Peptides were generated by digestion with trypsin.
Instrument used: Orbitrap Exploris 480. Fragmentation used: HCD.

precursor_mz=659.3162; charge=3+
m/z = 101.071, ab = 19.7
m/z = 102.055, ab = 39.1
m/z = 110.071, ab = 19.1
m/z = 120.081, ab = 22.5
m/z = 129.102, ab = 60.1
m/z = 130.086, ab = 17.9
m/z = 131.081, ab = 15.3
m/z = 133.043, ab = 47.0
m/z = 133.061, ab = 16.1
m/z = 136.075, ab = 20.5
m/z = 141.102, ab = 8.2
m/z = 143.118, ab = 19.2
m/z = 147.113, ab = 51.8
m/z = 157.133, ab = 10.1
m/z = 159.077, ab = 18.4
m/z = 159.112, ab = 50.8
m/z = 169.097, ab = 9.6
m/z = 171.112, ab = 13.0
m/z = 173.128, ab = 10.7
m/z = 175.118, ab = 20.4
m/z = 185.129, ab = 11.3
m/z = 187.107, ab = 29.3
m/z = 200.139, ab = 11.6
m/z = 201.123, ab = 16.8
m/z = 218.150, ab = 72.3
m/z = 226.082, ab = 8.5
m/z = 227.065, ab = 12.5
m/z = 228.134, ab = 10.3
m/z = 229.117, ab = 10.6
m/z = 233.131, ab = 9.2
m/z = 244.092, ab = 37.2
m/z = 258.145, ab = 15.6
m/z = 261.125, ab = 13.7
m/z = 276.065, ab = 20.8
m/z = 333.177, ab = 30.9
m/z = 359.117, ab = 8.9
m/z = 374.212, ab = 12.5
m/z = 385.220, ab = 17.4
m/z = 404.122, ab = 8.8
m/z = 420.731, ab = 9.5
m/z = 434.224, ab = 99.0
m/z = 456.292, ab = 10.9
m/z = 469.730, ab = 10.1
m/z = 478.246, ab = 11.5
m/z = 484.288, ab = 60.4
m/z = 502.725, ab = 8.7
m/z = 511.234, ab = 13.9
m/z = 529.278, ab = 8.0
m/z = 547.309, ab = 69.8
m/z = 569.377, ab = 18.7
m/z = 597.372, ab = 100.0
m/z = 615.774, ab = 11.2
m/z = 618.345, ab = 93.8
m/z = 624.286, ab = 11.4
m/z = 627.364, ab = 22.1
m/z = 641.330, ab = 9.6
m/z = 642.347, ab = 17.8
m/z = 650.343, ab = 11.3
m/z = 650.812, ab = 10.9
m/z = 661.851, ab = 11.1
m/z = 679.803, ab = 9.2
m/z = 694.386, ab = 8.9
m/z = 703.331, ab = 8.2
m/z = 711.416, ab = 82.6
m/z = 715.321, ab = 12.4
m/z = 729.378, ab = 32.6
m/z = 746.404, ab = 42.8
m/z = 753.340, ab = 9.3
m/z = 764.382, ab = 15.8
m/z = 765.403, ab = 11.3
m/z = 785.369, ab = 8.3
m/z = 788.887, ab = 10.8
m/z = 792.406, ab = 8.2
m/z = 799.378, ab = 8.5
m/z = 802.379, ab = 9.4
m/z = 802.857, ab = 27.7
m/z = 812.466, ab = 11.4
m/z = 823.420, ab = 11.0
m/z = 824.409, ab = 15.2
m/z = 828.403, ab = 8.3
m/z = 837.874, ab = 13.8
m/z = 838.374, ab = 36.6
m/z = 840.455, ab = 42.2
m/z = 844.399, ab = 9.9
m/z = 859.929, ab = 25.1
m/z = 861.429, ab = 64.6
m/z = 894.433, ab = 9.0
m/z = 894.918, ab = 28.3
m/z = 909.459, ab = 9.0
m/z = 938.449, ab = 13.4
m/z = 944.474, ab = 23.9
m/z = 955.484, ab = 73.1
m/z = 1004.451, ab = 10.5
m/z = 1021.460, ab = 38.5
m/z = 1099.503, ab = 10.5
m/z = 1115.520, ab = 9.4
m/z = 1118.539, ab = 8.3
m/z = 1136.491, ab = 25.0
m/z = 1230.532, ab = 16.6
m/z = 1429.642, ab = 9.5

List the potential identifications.
- IRDVLNEDC[+57.0215]DQAITDAK, high, 99%

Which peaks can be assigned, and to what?
Q immonium 101.071, E immonium 102.055, y1-H2O 129.102, y1-NH3 130.086, C(cam) immonium 133.043, y1 147.113, internal AI-CO 157.133, internal AI 185.129, y2-H2O 200.139, y2-NH3 201.123, y2 218.150, internal NE-H2O 226.082, internal LN 228.134, internal NE 244.092, internal DC[+57.0215] 276.065, y3 333.177, internal NED 359.117, b3 385.220, internal C[+57.0215]DQ 404.122, b7^2 420.731, y4 434.224, a4 456.292, b8-NH3^2 469.730, b8^2 478.246, b4 484.288, y9-NH3^2 502.725, y9^2 511.234, y5 547.309, a5 569.377, b5 597.372, b10^2 615.774, y6 618.345, b11^2 679.803, b6-NH3 694.386, b6 711.416, b12^2 715.321, y7-NH3 729.378, y7 746.404, a7 812.466, b7 840.455, y8-NH3 844.399, y8 861.429, b8-NH3 938.449, b8 955.484, y9 1021.460, b9 1115.520, y10 1136.491, b10 1230.532, b12 1429.642